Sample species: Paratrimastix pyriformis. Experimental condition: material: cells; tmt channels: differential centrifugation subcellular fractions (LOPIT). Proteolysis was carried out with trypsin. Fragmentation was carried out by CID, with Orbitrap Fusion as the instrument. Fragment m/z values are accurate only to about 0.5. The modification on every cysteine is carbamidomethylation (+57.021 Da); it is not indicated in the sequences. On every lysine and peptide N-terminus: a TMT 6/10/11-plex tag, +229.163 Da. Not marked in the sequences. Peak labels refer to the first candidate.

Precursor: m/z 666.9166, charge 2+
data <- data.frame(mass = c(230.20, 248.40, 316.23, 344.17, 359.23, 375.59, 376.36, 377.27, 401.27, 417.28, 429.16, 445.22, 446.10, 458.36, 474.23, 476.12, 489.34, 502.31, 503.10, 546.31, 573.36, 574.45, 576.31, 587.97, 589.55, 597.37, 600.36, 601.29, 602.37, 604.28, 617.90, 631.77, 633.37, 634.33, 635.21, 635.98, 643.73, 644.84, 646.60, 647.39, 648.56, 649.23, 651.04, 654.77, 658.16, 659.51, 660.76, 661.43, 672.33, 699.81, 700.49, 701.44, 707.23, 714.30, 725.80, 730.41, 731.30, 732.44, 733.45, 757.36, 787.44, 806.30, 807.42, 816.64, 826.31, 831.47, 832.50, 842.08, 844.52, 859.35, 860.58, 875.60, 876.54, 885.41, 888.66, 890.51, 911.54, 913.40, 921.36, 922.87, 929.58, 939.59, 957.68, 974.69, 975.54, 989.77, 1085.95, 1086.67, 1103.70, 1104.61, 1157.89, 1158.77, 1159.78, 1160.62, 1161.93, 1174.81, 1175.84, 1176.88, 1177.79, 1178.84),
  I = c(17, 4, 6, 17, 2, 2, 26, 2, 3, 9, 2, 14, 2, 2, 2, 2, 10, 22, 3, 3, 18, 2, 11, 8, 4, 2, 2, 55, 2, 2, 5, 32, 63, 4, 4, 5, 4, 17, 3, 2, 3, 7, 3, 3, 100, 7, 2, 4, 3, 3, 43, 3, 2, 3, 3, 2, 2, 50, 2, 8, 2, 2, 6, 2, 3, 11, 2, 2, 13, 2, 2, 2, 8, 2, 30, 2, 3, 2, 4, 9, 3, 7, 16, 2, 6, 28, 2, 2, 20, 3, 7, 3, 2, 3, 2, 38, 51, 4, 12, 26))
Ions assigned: 376.36 is y(1), 489.34 is y(2), 576.31 is y(3), 633.37 is y(4), 732.44 is y(5), 831.47 is y(6), 888.66 is y(7), 989.77 is y(8), 344.17 is b(1), 445.22 is b(2), 502.31 is b(3), 601.29 is b(4), 700.49 is b(5), 757.36 is b(6), 844.52 is b(7), 957.68 is b(8), 359.23 is y(1)-17, 939.59 is b(8)-18, 316.23 is a(1), 417.28 is a(2), 474.23 is a(3), 573.36 is a(4), 658.16 is p-18(2+), 377.27 is y(1) iso1, 446.10 is b(2) iso1, 602.37 is b(4) iso1, 634.33 is y(4) iso1, 701.44 is b(5) iso1, 733.45 is y(5) iso1, 832.50 is y(6) iso1
Matches:
  NTGVVGSLK [very high, 99%]
Modified residues: only the fixed ones; Calculated monoisotopic mass: 1331.8178 Da; Mass error: +0.6 ppm; Matched intensity: 58%; Protein match: Band 7/Mec-2 family protein (PAPYR_6791, A0ABQ8UGX3); Protein's organism: Paratrimastix pyriformis; Stretches of unproven order: none